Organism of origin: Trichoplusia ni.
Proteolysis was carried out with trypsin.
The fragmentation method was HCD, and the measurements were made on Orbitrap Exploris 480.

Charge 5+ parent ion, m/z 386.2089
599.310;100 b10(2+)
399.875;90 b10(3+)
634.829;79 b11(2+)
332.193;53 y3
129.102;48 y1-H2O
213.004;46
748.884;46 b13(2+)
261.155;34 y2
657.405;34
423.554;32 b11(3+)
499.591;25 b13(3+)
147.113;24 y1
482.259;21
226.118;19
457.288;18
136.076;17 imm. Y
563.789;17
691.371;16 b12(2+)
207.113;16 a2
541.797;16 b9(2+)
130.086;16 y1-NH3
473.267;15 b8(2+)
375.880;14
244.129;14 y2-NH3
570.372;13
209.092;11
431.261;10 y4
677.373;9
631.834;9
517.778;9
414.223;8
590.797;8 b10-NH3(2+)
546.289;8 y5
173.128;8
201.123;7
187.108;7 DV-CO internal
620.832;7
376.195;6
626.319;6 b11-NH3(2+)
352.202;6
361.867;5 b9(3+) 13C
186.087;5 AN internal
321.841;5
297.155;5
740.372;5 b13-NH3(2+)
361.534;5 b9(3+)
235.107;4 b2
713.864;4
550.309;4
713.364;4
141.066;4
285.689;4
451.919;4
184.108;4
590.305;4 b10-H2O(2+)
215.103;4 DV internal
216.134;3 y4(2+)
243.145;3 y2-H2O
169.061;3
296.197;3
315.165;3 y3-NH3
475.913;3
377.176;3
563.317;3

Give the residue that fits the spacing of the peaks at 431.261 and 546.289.
The gap equals 115.028 and corresponds to aspartate (D), which has a residue mass of 115.027.

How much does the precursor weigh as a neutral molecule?
Taking the proton mass 1.00728 off the m/z and then multiplying by 5 gives 1926.008 Da.

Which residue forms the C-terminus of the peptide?
Lysine, i.e. K.

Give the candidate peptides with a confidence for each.
AYVRLARDHDALDVANK (prob. 0.99)

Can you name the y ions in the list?
y1, y2, y3, y4 and y5.

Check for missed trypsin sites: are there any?
Total missed: 2 (after R4 and R7).

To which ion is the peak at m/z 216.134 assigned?
mz=216.134; ion=y4(2+); description=the last 4 residues (VANK), charge 2+

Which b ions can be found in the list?
b2, b8, b9, b10, b11, b12 and b13.